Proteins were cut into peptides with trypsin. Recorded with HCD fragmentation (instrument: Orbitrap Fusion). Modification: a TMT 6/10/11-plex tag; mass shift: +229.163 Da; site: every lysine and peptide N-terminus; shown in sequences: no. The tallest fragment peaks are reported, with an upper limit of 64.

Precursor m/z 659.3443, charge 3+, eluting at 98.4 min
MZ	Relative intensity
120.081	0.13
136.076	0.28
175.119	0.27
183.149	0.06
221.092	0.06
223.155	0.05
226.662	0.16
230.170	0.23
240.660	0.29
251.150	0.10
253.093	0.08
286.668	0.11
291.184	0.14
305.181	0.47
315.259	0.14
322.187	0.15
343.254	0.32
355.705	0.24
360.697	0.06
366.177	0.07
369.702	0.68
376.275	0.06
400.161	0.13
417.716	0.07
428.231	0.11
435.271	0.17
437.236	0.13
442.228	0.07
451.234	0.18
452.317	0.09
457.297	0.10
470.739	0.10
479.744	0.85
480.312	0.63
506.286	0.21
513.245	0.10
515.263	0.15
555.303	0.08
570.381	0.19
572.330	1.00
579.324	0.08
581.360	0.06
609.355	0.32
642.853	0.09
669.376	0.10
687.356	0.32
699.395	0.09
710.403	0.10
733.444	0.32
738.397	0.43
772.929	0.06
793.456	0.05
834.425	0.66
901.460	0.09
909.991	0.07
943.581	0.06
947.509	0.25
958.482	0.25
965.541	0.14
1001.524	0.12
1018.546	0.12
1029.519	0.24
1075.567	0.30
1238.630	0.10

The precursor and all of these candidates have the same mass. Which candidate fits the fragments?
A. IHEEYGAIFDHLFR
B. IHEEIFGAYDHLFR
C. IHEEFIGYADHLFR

Option A.

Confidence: secure
Identified fragments:
* 175.12 = y1
* 322.19 = y2
* 435.27 = y3
* 572.33 = y4
* 286.67 = y4²⁺
* 687.36 = y5
* 834.43 = y6
* 417.72 = y6²⁺
* 947.51 = y7
* 1018.55 = y8
* 1075.57 = y9
* 1238.63 = y10
* 343.25 = b1
* 480.31 = b2
* 240.66 = b2²⁺
* 609.36 = b3
* 305.18 = b3²⁺
* 738.40 = b4
* 369.70 = b4²⁺
* 901.46 = b5
* 451.23 = b5²⁺
* 958.48 = b6
* 479.74 = b6²⁺
* 1029.52 = b7
* 515.26 = b7²⁺
* 555.30 = y4-NH3
* 1001.52 = y8-NH3
* 360.70 = b4-H2O²⁺
* 442.23 = b5-H2O²⁺
* 470.74 = b6-H2O²⁺
* 315.26 = a1
* 452.32 = a2
* 581.36 = a3
* 710.40 = a4
* 221.09 = int YG
* 223.16 = int HL-CO
* 251.15 = int HL
* 253.09 = int DH
* 366.18 = int DHL
* 400.16 = int FDH
* 513.25 = int IFDH
* 120.08 = immonium F
* 136.08 = immonium Y
* 230.17 = cleaved tag